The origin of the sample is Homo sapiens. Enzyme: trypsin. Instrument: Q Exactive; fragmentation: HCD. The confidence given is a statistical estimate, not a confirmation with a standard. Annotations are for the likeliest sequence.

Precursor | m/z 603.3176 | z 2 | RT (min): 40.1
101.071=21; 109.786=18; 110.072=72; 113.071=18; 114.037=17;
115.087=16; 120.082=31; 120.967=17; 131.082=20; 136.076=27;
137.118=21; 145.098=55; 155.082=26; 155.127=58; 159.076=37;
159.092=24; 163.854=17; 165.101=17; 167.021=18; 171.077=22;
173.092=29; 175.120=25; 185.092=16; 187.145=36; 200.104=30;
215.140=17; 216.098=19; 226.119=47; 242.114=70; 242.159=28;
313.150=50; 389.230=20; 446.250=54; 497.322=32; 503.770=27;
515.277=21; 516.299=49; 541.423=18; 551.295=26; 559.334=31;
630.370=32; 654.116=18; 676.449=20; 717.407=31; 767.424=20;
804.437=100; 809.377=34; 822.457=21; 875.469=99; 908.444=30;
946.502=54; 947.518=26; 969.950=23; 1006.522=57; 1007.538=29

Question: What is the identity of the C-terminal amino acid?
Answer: Lysine (K)

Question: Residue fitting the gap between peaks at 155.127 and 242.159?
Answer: The peaks are 87.032 apart, matching serine (S) with residue mass 87.032.

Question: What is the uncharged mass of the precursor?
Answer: 1204.621 Da, calculated as (m/z − 1.00728) × 2.

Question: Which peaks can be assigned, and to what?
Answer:
* 155.127 = y1 +K(+8.01)
* 242.159 = y2 +S
* 389.230 = y3 +F
* 446.250 = y4 +G
* 559.334 = y5 +L
* 630.370 = y6 +A
* 717.407 = y7 +S
* 804.437 = y8 +S
* 875.469 = y9 +A
* 946.502 = y10 +A
* 159.076 = b2 +AS
* 137.118 = y1-H2O
* 515.277 = y11-H2O(2+)
* 242.114 = b3-H2O
* 313.150 = b4-H2O
* 131.082 = a2
* 145.098 = int. TA-CO
* 155.082 = int. TA-H2O
* 173.092 = int. TA
* 120.082 = immonium F

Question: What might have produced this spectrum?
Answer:
- ASTAASSALGFSK(+8.01) (0.99)